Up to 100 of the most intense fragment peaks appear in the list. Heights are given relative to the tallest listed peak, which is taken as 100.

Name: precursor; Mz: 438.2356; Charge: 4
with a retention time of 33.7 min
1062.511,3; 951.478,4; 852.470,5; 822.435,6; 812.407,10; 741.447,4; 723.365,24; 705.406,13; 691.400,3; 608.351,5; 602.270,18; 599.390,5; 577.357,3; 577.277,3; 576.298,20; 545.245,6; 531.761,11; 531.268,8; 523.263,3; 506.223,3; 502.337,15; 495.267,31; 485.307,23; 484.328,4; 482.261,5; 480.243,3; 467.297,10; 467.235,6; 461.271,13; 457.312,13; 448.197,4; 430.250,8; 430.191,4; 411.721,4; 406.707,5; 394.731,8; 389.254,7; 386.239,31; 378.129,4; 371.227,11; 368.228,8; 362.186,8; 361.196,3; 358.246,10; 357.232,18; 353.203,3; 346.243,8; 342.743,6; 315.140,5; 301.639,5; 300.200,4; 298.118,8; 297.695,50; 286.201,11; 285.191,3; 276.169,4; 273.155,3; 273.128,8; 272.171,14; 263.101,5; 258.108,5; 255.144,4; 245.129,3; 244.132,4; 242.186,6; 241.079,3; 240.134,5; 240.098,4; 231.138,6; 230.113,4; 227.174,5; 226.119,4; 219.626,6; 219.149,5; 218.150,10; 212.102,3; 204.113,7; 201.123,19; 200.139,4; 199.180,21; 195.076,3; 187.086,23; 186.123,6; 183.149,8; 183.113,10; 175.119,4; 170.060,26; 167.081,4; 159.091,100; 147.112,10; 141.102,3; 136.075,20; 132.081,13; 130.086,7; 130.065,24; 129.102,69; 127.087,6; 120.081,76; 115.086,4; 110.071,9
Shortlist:
1. KGSIVWQEVFDDKAK, 0.99
Modified residues: none; Monoisotopic mass: 1748.9097 Da; Matched intensity: 49%; Source protein: Beta-hexosaminidase subunit beta (HEXB, P07686); Position in protein: 400-414; Species: Homo sapiens; Order not fixed by the main ion series: K1-G2, W6-Q7
Explained peaks: 120.081 [immonium F]; 129.102 [y1-H2O]; 130.086 [y1-NH3]; 147.112 [y1]; 159.091 [immonium W]; 186.123 [b2]; 200.139 [y2-H2O]; 201.123 [y2-NH3]; 218.150 [y2]; 231.138 [y4²⁺]; 255.144 [b3-H2O]; 273.155 [b3]; 346.243 [y3]; 358.246 [a4]; 362.186 [y6²⁺]; 368.228 [b4-H2O]; 378.129 [int. FDD]; 386.239 [b4]; 411.721 [y7²⁺]; 430.191 [int. DDKA]; 457.312 [a5]; 461.271 [y4]; 467.235 [y8-H2O²⁺]; 467.297 [b5-H2O]; 485.307 [b5]; 506.223 [int. FDDK]; 531.268 [y9-H2O²⁺]; 531.761 [y9-NH3²⁺]; 576.298 [y5]; 723.365 [y6]; 822.435 [y7]; 951.478 [y8]; 1062.511 [y9-NH3]

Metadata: Biological source: Homo sapiens. Conditions of this sample: material: urine; clinical group: healthy; extract: protein fraction (ultrafiltration retentate, digested); fraction: fraction 7-9; method: LC-MS/MS, Q Exactive. MS2 fragmentation method: HCD.